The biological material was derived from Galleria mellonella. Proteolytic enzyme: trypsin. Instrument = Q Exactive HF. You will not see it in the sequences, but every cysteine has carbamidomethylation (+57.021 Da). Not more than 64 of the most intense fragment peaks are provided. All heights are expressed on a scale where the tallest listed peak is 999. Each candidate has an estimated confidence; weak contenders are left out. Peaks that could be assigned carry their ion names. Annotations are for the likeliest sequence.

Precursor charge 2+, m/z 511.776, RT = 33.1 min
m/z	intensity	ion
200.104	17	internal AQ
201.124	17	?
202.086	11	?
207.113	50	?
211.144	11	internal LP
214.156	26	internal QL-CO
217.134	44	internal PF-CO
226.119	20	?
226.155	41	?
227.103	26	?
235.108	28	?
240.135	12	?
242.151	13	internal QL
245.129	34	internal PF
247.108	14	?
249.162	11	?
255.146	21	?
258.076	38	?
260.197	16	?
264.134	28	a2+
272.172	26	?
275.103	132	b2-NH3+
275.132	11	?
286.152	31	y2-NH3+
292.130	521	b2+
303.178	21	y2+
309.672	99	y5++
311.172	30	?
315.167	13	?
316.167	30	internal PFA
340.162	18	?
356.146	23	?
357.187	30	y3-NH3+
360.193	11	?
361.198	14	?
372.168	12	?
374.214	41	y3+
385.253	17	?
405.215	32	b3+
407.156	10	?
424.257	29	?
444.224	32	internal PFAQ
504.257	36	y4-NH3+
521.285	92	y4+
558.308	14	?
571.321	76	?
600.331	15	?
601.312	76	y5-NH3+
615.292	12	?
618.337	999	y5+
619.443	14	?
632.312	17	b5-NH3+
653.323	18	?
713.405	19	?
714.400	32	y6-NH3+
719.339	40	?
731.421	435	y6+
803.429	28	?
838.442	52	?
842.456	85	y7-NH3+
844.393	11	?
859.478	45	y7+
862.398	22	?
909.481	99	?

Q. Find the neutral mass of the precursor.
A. Mass (neutral) 1021.537 Da, computed as (m/z − 1.00728) × 2.

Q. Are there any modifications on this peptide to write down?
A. The answer is no.

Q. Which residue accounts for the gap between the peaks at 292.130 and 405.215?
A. Between the peaks lies a gap of 113.085, matching leucine or isoleucine (L/I), for which the residue mass is 113.084.

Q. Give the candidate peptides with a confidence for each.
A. YQLPFAQR
How sure: 99%

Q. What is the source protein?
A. Arylphorin (LOC113516268, Q24995), residues 309 to 316.

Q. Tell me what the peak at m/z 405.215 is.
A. It is b3+ at m/z 405.215: the first 3 residues (YQL), charge 1+.